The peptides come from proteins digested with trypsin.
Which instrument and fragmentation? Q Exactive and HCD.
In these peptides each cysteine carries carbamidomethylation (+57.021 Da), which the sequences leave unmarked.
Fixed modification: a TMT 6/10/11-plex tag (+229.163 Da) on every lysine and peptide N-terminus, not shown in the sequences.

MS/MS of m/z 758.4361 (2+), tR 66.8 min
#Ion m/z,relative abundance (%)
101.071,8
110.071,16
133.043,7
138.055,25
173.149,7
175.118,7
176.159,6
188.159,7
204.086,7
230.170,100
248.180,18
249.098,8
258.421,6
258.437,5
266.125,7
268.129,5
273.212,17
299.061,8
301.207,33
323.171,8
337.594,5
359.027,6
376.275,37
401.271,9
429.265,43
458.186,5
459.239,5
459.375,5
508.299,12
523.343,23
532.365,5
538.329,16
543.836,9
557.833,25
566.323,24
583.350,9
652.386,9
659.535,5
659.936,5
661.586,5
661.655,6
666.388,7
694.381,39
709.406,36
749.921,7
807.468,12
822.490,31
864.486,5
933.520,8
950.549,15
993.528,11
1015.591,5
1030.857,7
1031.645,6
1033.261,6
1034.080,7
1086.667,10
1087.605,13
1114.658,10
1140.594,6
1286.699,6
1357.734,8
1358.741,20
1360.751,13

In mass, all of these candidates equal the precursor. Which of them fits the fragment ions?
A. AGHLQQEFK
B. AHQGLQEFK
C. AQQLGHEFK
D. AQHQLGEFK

D
Ion matches (b and y): 7 for A, 9 for B, 9 for C and 15 for D.

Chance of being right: 99%
Fragment annotation: 230.17 [intact tag], 429.27 [b2+], 694.38 [b4+], 376.28 [y1+], 709.41 [y4+], 301.21 [b1+], 822.49 [y5+], 566.32 [b3+], 523.34 [y2+], 273.21 [a1+], 538.33 [a3+], 110.07 [Imm-H], 950.55 [y6+], 1087.61 [y7+], 807.47 [b5+], 993.53 [b7+], 401.27 [a2+], 652.39 [y3+], 101.07 [Imm-Q], 933.52 [y6-NH3+], 666.39 [a4+], 266.13 [int QH], 749.92 [precursor-NH3++], 1140.59 [b8+], 864.49 [b6+]